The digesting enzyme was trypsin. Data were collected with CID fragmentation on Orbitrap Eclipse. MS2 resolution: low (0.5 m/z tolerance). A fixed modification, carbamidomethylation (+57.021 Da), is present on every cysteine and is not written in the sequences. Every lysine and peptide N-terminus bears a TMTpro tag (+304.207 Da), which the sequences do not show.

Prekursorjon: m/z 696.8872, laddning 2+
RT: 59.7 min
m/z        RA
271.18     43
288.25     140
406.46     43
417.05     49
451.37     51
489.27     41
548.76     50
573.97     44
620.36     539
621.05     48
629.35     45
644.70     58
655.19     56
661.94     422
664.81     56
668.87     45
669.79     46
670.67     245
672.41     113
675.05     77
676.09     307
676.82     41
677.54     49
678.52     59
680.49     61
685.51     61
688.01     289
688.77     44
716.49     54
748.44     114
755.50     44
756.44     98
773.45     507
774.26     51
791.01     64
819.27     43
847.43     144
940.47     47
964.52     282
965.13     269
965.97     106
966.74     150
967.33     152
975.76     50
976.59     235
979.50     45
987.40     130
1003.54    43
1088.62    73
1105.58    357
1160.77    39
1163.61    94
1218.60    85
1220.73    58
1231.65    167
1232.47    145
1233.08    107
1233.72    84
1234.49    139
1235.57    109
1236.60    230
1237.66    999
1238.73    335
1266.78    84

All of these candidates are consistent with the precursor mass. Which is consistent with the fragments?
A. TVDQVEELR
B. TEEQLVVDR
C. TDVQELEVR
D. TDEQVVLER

A

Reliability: high, 99%
Ion assignments: 288.25 y2 +LR; 773.45 y6; 987.40 y8 +VD; 620.36 b3 +TVD; 748.44 b4 +Q; 847.43 b5 +V; 976.59 b6 +E; 1105.58 b7 +E; 1218.60 b8 +L; 271.18 y2-NH3; 755.50 y6-H2O; 756.44 y6-NH3; 1088.62 b7-NH3; 688.01 prec-H2O++; 774.26 y6 13C